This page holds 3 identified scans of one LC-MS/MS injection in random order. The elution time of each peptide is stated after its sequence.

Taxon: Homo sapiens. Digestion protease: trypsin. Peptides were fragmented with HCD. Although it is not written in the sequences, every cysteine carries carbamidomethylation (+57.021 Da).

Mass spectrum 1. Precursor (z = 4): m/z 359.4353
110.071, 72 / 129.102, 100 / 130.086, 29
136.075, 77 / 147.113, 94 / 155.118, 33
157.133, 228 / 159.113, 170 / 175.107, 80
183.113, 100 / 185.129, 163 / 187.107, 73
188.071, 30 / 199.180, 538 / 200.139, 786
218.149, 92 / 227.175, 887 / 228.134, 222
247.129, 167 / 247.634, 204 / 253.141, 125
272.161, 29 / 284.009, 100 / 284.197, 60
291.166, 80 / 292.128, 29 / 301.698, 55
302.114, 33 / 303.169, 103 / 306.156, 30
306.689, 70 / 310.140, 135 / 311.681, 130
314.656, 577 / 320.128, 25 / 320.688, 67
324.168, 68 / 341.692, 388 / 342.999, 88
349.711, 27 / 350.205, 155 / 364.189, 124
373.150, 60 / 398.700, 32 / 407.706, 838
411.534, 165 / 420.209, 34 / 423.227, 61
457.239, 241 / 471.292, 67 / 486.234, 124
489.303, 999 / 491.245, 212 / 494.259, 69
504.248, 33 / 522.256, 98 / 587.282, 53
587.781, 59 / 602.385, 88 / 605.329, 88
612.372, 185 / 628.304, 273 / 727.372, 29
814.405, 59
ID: ALSSYVSVHAESGK [99%]
Assignments:
  110.071 imm(H)
  129.102 y1-H2O+
  130.086 y1-NH3+
  136.075 imm(Y)
  147.113 y1+
  157.133 a2+
  185.129 b2+
  187.107 y2-NH3+
  272.161 b3+
  291.166 y3+
  306.156 SVH-H2O internal
  314.656 y6++
  324.168 SVH internal
  364.189 y7++
  398.700 y8-H2O++
  407.706 y8++
  420.209 y4+
  457.239 y9++
  491.245 y5+
  494.259 a5+
  504.248 b5-H2O+
  522.256 b5+
  628.304 y6+
  727.372 y7+
  814.405 y8+
Eluted at 26.5 min

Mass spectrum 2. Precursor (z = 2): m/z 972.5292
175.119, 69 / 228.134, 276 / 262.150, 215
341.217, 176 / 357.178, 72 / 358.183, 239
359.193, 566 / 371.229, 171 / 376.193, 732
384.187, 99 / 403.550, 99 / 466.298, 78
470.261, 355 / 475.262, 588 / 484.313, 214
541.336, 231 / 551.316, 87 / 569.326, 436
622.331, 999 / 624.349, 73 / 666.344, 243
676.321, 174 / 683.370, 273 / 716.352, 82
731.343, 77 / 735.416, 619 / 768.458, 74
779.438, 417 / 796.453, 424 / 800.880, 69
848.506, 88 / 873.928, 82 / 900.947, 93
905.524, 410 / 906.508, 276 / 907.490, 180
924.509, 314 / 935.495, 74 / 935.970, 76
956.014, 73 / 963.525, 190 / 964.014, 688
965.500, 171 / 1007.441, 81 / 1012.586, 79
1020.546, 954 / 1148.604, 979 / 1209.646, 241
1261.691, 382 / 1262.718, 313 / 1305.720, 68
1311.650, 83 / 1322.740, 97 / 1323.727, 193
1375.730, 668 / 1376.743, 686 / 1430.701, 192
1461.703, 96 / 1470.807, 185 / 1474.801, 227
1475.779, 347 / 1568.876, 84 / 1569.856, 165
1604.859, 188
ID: GGLLEVNLQN[+0.9840]GILFVNSR [99%]
Assignments:
  175.119 y1+
  228.134 b3+
  262.150 y2+
  341.217 b4+
  357.178 LQN[+0.9840] internal
  358.183 y3-H2O+
  376.193 y3+
  470.261 b5+
  475.262 y4+
  541.336 a6+
  551.316 b6-H2O+
  569.326 b6+
  622.331 y5+
  666.344 b7-NH3+
  683.370 b7+
  735.416 y6+
  768.458 a8+
  779.438 b8-NH3+
  796.453 b8+
  848.506 y7+
  905.524 y8+
  906.508 b9-H2O+
  907.490 b9-NH3+
  924.509 b9+
  935.495 y17-NH3++
  963.525 precursor-H2O++
  964.014 precursor-NH3++
  1020.546 y9+
  1148.604 y10+
  1209.646 b12+
  1261.691 y11+
  1305.720 b13-NH3+
  1322.740 b13+
  1375.730 y12+
  1376.743 y12+ iso1
  1474.801 y13+
  1568.876 b15+
Eluted at 63.5 min

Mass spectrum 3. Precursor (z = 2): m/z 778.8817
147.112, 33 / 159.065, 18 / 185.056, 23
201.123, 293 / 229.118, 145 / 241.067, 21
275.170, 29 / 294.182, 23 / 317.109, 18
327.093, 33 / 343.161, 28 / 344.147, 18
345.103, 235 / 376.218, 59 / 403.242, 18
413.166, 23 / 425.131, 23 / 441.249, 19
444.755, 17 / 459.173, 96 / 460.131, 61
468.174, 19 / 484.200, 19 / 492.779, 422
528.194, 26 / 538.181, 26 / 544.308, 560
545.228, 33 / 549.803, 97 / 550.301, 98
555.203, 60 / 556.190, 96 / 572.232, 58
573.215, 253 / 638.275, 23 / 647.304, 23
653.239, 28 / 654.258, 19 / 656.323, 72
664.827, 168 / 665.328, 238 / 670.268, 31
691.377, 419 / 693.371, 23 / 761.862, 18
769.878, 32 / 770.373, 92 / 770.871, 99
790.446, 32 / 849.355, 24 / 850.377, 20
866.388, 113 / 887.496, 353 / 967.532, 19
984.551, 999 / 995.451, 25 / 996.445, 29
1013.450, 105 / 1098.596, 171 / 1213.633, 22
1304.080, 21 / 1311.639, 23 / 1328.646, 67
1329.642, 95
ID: DIN[+0.9840]DNPPVFPATQK [99%]
Assignments:
  147.112 y1+
  201.123 a2+
  229.118 b2+
  275.170 y2+
  294.182 PPV internal
  344.147 b3+
  345.103 N[+0.9840]DN internal
  376.218 y3+
  441.249 PPVF internal
  459.173 b4+
  492.779 y9++
  544.308 y5+
  549.803 y10++
  550.301 y10++ iso1
  555.203 b5-H2O+
  556.190 b5-NH3+
  573.215 b5+
  653.239 b6-NH3+
  664.827 y12++
  665.328 y12++ iso1
  670.268 b6+
  691.377 y6+
  769.878 precursor-H2O++
  770.373 precursor-NH3++
  770.871 precursor-NH3++ iso1
  790.446 y7+
  849.355 b8-NH3+
  866.388 b8+
  887.496 y8+
  967.532 y9-NH3+
  984.551 y9+
  995.451 b9-H2O+
  1013.450 b9+
  1098.596 y10+
  1328.646 y12+
  1329.642 y12+ iso1
Eluted at 40.9 min